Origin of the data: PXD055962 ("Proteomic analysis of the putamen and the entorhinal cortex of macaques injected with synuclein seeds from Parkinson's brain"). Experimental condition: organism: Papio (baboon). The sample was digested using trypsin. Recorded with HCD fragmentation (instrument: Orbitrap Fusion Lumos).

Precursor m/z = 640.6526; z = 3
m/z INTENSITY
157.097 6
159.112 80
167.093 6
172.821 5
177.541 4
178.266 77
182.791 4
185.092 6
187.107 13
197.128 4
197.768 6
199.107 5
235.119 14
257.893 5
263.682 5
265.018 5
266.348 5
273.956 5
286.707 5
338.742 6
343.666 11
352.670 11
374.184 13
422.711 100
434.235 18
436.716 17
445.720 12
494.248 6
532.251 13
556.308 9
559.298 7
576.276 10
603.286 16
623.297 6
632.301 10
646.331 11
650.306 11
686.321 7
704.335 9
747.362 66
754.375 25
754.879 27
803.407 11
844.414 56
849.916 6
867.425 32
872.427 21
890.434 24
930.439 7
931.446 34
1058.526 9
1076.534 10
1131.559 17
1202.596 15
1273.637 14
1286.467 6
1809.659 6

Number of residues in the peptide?
Peptide length = 19 residues.

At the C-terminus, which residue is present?
Arginine, written R.

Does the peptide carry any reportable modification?
No reportable modification.

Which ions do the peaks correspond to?
y4 434.24
y6 650.31
y7 747.36
y7²⁺ 374.18
y8 844.41
y8²⁺ 422.71
y9 931.45
y11 1131.56
y12 1202.60
y13 1273.64
y15²⁺ 754.38
y17²⁺ 867.43
b2 187.11
b9 890.43
b9²⁺ 445.72
b11 1076.53
y6-H2O 632.30
b9-H2O 872.43
b9-H2O²⁺ 436.72
b11-H2O 1058.53
a2 159.11
SP-CO internal 157.10
SP internal 185.09
VP internal 197.13
PT internal 199.11
PH internal 235.12
PEPHA internal 532.25
PEPHAA internal 603.29
y15²⁺ M+1 754.88

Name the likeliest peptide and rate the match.
SVPEPHAATVSPPTDGTTR (confidence 99%)

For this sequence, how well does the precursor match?
The deviation from the calculated m/z of 640.6534 is -1.3 ppm.

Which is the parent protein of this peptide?
Microtubule associated protein 1A (MAP1A, A0A096NSP2, Papio anubis), residues 1254 to 1272.